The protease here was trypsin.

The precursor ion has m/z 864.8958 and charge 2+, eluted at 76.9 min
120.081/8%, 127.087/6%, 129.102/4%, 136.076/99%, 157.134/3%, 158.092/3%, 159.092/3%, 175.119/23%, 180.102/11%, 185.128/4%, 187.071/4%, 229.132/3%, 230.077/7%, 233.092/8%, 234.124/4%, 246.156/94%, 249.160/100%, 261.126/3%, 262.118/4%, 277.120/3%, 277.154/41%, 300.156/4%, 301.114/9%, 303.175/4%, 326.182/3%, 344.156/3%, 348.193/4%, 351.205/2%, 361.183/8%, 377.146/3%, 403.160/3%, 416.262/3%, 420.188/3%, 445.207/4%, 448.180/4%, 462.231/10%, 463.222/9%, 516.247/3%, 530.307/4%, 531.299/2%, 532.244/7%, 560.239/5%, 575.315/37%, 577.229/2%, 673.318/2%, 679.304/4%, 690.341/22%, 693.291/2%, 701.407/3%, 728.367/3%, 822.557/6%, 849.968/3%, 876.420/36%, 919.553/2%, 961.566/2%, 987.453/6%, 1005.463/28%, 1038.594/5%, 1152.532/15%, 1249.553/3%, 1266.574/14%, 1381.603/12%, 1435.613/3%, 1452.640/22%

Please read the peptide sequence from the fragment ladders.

At charge 2+, a precursor m/z of 864.8958 gives a neutral mass of 1727.777 Da.

y ladder (C-terminus first), start = water + proton (19.018):
y1 175.119: +156.101 = R
y2 246.156: +71.037 = A
y3 361.183: +115.027 = D
y4 462.231: +101.048 = T
y5 575.315: +113.084 = L/I
y6 690.341: +115.026 = D
y7 876.420: +186.079 = W
y8 1005.463: +129.043 = E
y9 1152.532: +147.069 = F
y10 1266.574: +114.042 = N
y11 1381.603: +115.029 = D
y12 1452.640: +71.037 = A
Taking the last y ion from MH+ leaves 276.14 = a gap consistent with L/I + Y

b series, N-terminal residue first, counted from a proton (1.007):
b2 277.154: +276.147 = a gap consistent with L/I + Y
b3 348.193: +71.039 = A
b4 463.222: +115.029 = D

These singly charged ions give only part of the sequence: <276.147>ADNFEWDLTDAR. Any L could be I.

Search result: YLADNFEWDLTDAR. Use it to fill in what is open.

- YL: calculated 276.147, observed 276.147
Total: 1727.779 Da calculated, 1727.777 Da from the precursor.

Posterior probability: 99%
Assignments:
m/z 120.081: Imm-F
m/z 136.076: Imm-Y
m/z 157.134: int LA-CO
m/z 158.092: y1-NH3
m/z 159.092: Imm-W
m/z 175.119: y1
m/z 185.128: int LA
m/z 187.071: int AD
m/z 229.132: y2-NH3
m/z 230.077: int DN
m/z 234.124: int NF-CO
m/z 246.156: y2
m/z 249.160: a2
m/z 262.118: int NF
m/z 277.120: int FE
m/z 277.154: b2
m/z 300.156: int LAD
m/z 301.114: int ADN
m/z 344.156: y3-NH3
m/z 348.193: b3
m/z 361.183: y3
m/z 377.146: int DNF
m/z 445.207: b4-H2O
m/z 448.180: int ADNF
m/z 462.231: y4
m/z 463.222: b4
m/z 516.247: int WDLT
m/z 560.239: b5-NH3
m/z 575.315: y5
m/z 673.318: y6-NH3
m/z 690.341: y6
m/z 876.420: y7
m/z 987.453: y8-H2O
m/z 1005.463: y8
m/z 1152.532: y9
m/z 1249.553: b10-H2O
m/z 1266.574: y10
m/z 1381.603: y11
m/z 1435.613: y12-NH3
m/z 1452.640: y12